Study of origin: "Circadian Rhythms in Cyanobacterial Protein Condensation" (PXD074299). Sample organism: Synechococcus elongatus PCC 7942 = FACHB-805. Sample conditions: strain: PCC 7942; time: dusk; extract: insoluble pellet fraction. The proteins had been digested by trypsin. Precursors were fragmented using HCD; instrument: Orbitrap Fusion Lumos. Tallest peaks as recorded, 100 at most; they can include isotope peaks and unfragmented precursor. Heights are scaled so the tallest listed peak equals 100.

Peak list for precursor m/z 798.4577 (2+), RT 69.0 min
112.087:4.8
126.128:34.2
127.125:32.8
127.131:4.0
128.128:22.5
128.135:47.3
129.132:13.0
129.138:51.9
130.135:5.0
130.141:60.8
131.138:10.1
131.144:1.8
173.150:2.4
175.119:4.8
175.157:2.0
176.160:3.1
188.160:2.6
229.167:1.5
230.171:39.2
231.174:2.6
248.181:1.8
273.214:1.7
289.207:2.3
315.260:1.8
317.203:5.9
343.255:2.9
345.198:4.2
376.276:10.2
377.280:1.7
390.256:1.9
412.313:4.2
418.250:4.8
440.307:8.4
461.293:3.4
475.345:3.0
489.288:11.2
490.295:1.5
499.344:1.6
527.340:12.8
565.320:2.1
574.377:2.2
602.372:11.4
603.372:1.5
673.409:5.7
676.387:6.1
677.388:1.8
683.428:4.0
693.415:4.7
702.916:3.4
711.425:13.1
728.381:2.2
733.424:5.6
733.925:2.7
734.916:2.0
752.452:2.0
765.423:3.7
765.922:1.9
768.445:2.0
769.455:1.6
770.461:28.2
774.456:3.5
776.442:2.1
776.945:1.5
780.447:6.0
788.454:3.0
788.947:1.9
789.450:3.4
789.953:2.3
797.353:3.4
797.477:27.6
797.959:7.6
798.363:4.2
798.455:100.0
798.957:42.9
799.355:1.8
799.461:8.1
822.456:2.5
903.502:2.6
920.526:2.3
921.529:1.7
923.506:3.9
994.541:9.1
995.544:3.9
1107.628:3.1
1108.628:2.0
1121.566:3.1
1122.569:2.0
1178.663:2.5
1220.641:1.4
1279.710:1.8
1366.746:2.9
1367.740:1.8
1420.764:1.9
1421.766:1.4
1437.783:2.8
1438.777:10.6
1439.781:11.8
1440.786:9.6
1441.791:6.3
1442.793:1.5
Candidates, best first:
1. (tmt)-STAIATEW(diox)VK(tmt) 0.90
Modified residues: a TMT 6/10/11-plex tag on the N-terminus, dioxidation on W8 and a TMT 6/10/11-plex tag on K10; Elemental formula: C66[13C]8H120N14[15N]2O22; Calculated monoisotopic mass: 1594.8972 Da; Mass error: +2.3 ppm; Explained intensity: 71%; Cleavages seen: 9 of 9; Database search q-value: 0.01; Protein: Carboxymethylenebutenolidase (Synpcc7942_0089, Q31S48); Taxon: Synechococcus elongatus
Fragment annotation: y1 at 376.276, y2 at 475.345, y3 at 693.415, y4 at 822.456, y5 at 923.506, y6 at 994.541, y7 at 1107.628, y8 at 1178.663, y9 at 1279.710, b1 at 317.203, b2 at 418.250, b3 at 489.288, b4 at 602.372, b5 at 673.409, b6 at 774.456, b7 at 903.502, b8 at 1121.566, b9 at 1220.641, y3-NH3 at 676.387, a1 at 289.207, a2 at 390.256, a3 at 461.293, a4 at 574.377, p-H2O 2+ at 789.450, p 2+ at 798.455, tag ion at 230.171, reporter at 126.128, reporter at 127.125, reporter at 127.131, reporter at 128.128, reporter at 128.135, reporter at 129.132, reporter at 129.138, reporter at 130.135, reporter at 130.141, reporter at 131.138, reporter at 131.144, tag ion 13C at 231.174, y1 13C at 377.280, b3 13C at 490.295, b4 13C at 603.372, y3-NH3 13C at 677.388, p-H2O 2+ 13C at 789.953, p 2+ 13C at 798.957, p 2+ 13C2 at 799.461, y6 13C at 995.544, y7 13C at 1108.628, b8 13C at 1122.569